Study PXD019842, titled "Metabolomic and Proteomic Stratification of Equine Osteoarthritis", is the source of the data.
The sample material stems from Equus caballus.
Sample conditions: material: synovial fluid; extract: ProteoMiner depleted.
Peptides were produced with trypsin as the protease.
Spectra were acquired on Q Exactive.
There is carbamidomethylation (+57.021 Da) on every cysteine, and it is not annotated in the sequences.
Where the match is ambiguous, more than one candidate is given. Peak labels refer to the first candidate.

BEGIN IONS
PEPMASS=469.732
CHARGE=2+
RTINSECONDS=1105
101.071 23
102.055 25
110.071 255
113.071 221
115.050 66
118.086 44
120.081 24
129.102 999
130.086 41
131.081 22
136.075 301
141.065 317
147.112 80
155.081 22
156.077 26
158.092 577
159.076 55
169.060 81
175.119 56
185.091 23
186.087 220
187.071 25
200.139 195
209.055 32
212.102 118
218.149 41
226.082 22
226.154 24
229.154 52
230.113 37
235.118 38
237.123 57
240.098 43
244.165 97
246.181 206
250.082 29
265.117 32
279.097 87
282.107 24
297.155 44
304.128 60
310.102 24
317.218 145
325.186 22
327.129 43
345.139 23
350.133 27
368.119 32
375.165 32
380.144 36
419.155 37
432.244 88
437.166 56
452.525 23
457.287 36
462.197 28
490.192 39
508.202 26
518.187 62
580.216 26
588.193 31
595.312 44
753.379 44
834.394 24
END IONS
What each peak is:
y1	118.086
y2	246.181
y3	317.218
y4	432.244
y5	595.312
y7	753.379
b2	186.087
y2-NH3	229.154
b2-NH3	169.060
b3-NH3	226.082
b4-NH3	327.129
b5-NH3	490.192
a2	158.092
internal AGT-H2O	212.102
internal AGT	230.113
internal YDA	350.133
internal TYD	380.144
internal GTYD	437.166
imm(Y)	136.075
Plausible peptides:
1. NAGTYDAKV (99%)
Modifications: none
Formula: C40H63N11O15
Matched intensity: 38%
Backbone bonds with an ion: 6 of 8
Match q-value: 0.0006